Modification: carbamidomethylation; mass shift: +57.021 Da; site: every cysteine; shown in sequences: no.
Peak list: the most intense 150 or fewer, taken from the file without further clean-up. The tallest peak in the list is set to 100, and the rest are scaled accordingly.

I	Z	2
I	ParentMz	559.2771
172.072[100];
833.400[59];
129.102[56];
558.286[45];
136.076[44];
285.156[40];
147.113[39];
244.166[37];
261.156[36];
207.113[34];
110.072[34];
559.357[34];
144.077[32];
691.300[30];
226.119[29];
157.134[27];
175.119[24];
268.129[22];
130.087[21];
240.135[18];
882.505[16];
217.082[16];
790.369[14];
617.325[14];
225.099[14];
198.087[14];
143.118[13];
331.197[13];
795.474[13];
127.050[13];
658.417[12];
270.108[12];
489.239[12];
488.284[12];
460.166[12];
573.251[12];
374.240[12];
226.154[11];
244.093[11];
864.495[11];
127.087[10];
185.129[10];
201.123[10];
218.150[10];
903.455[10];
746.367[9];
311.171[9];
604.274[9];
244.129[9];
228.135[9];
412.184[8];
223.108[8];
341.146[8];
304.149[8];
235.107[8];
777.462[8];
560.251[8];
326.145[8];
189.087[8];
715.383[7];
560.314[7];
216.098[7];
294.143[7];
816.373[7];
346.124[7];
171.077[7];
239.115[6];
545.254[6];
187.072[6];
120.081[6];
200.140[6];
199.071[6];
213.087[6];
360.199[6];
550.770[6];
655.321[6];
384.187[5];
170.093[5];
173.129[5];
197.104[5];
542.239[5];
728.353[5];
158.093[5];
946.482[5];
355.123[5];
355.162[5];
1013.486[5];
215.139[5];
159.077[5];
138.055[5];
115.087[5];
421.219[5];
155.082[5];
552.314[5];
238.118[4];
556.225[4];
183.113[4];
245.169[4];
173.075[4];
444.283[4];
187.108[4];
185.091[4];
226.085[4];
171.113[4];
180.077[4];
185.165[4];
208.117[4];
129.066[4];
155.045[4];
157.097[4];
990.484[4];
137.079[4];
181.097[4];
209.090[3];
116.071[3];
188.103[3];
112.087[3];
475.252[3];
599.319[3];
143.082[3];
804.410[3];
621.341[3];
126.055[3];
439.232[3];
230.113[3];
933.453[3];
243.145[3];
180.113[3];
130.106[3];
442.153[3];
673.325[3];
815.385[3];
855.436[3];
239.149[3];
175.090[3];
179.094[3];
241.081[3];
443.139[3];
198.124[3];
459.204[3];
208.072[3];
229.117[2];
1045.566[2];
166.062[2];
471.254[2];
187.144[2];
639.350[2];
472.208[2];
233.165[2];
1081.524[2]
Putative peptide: NGISEENLNK (secure)
Modified residues: none
Precursor mass error: -1.3 ppm
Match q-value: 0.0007
Observed mass: 1116.540 Da
Order not fixed by the main ion series: N1-G2
What each peak is: 147.113 is y1, 261.156 is y2, 374.240 is y3, 488.284 is y4, 617.325 is y5, 746.367 is y6, 833.400 is y7, 946.482 is y8, 172.072 is b2, 285.156 is b3, 129.102 is y1-H2O, 130.087 is y1-NH3, 243.145 is y2-H2O, 244.129 is y2-NH3, 471.254 is y4-NH3, 599.319 is y5-H2O, 728.353 is y6-H2O, 815.385 is y7-H2O, 816.373 is y7-NH3, 155.045 is b2-NH3, 268.129 is b3-NH3, 355.162 is b4-NH3, 144.077 is a2, 550.770 is precursor-NH3²⁺, 346.124 is internal SEE, 460.166 is internal SEEN, 130.106 is y1-H2O iso1, 173.075 is b2 iso1

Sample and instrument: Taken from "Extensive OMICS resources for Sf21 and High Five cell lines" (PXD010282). The study covers Spodoptera frugiperda and Trichoplusia ni. Recorded for this sample: strain: Sf21; material: cells; extract: tryptic peptides, high pH reversed-phase prefractionated; method: MaxQuant Andromeda peak list, HCD FTMS. The sample was digested using trypsin. Charge deconvolution was applied to those fragments whose charge was readable.